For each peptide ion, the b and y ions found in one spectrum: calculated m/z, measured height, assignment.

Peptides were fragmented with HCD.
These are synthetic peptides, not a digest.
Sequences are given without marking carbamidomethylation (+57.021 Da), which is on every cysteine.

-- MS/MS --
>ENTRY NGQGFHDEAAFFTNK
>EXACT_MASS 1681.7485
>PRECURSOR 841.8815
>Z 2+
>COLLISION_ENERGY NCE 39
# m/z|Abundance|Annotation
147.113|632|y1
172.072|224|b2
261.156|999|y2
300.130|159|b3
357.152|69|b4
362.203|572|y3
509.272|356|y4
590.275|62|y10++
641.279|195|b6
656.340|241|y5
692.320|76|y12++
727.377|141|y6
756.306|320|b7
798.414|229|y7
885.349|347|b8
956.386|456|b9
1027.423|931|b10
1174.491|305|b11
1179.543|131|y10

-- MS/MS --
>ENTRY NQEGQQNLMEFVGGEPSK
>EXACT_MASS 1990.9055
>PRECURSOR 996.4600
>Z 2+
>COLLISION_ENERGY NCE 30
# m/z|Abundance|Annotation
147.113|79|y1
234.145|112|y2
243.109|561|b2
331.198|999|y3
372.151|287|b3
429.173|81|b4
460.240|67|y4
517.262|139|y5
557.231|82|b5
574.283|786|y6
673.352|284|y7
685.290|52|b6
799.333|43|b7
820.420|315|y8
912.417|74|b8
949.463|243|y9
1080.503|352|y10
1193.587|150|y11
1307.630|196|y12
1418.637|65|b12
1435.689|86|y13
1563.747|16|y14
1620.769|76|y15
1749.811|17|y16

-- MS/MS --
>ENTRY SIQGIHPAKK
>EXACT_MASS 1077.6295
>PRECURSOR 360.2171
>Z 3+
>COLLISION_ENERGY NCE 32
# m/z|Abundance|Annotation
147.113|592|y1
201.123|204|b2
222.152|32|y4++
275.208|313|y2
290.682|200|y5++
346.245|136|y3
375.735|60|y7++
443.298|999|y4
580.357|127|y5
733.399|83|b7
750.462|55|y7

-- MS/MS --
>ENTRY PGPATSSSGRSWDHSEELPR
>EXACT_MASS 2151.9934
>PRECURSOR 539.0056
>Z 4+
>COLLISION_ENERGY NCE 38
# m/z|Abundance|Annotation
155.081|999|b2
175.119|330|y1
252.134|144|b3
272.172|278|y2
323.171|40|b4
385.256|355|y3
434.220|149|y7++
511.251|28|b6
514.298|376|y4
577.268|172|y15+++
610.950|165|y16+++
634.629|28|y17+++
643.341|363|y5
643.792|96|b13++
730.373|626|y6
734.850|98|y12++
778.366|178|y13++
821.882|343|y14++
865.398|737|y15++
867.432|571|y7
915.922|652|y16++
951.440|671|y17++
982.459|96|y8
1255.570|37|y10